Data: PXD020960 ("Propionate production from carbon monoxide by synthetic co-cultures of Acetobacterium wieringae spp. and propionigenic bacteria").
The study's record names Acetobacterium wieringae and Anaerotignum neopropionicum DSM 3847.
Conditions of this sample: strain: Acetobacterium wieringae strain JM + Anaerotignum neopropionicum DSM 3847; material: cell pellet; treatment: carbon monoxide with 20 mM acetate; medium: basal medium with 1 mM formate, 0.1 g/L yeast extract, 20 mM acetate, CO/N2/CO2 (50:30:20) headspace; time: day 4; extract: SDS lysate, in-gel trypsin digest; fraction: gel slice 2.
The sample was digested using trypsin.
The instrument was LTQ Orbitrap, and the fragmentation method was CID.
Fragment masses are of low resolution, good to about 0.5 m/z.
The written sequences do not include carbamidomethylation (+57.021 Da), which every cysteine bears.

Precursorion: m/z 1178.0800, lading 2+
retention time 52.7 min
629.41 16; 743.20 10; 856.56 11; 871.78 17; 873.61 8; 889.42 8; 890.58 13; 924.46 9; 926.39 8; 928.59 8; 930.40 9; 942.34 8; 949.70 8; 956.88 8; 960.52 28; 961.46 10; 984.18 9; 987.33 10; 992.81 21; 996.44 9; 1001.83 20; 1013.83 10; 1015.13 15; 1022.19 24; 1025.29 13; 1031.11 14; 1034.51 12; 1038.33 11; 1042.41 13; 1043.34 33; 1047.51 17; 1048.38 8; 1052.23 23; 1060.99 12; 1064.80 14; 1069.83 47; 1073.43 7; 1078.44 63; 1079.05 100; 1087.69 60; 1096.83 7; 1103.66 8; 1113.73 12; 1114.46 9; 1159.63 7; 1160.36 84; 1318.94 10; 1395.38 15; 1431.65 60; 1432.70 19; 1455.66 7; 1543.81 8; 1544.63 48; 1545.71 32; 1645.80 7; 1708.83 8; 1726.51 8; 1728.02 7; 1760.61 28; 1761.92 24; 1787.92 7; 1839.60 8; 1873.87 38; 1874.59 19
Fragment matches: y8 924.46, y18++ 1013.83, y19++ 1042.41, b6 629.41, b8 889.42, b9 960.52, b10 1047.51, b11 1160.36, b14 1431.65, b15 1544.63, b16 1645.80, b17 1760.61, b18 1873.87, b20++ 1052.23, b21++ 1087.69, y16-H2O 1708.83, b9-H2O 942.34, b9 isotope 961.46, b10 isotope 1048.38, b14 isotope 1432.70, b15 isotope 1545.71
Rank 1: SPSGHYPYASLGTLLTDIQTAY - 99%
Modifications: none
Calculated monoisotopic mass: 2354.1430 Da
Mass error: +1.0 ppm
Explained intensity: 44%
Cleavages seen: 14 of 21
Taxon: Acetobacterium wieringae
Precursor neutral mass: 2354.145 Da
Residues whose order the peaks leave open: S1-S3, H5-Y6, P7-Y8, G12-L14, Q19-T20